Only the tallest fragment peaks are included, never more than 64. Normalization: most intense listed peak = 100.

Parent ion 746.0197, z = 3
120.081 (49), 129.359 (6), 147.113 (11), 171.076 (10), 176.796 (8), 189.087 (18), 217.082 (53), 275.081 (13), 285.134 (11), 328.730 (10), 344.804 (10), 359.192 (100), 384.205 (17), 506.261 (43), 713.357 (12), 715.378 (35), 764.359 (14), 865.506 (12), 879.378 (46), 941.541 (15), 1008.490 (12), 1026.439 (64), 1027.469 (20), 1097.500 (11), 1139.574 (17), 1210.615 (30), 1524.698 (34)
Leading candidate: TDLVFHPSELAFDEEFPDK - 99%
Molecular formula: C103H146N22O34 | Cleavages seen: 8 of 18 | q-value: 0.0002 | From protein: Sortilin-related receptor (LOC113495973, A0A7E5VR08) | Residues: 364-382 | Observed mass: 2235.037 Da | Order not fixed by the main ion series: T1-D2, L3-H6, P7-L10, D13-E15, P17-D18
Peak annotations:
120.081 → imm(F)
147.113 → y1
189.087 → a2
217.082 → b2
285.134 → int FH
359.192 → y3
384.205 → int VFH
506.261 → y4
713.357 → b6
879.378 → y7
1008.490 → b9-H2O
1026.439 → y8
1139.574 → b10
1210.615 → b11

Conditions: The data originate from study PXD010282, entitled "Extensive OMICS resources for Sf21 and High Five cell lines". Organisms in this study: Spodoptera frugiperda and Trichoplusia ni. Experimental condition: strain: High Five; material: cells; extract: tryptic peptides, high pH reversed-phase prefractionated; method: MaxQuant Andromeda peak list, HCD FTMS. Digestion of the proteins employed trypsin. These are deconvoluted peaks, so an ion of higher charge, the precursor included, can appear at its 1+ m/z.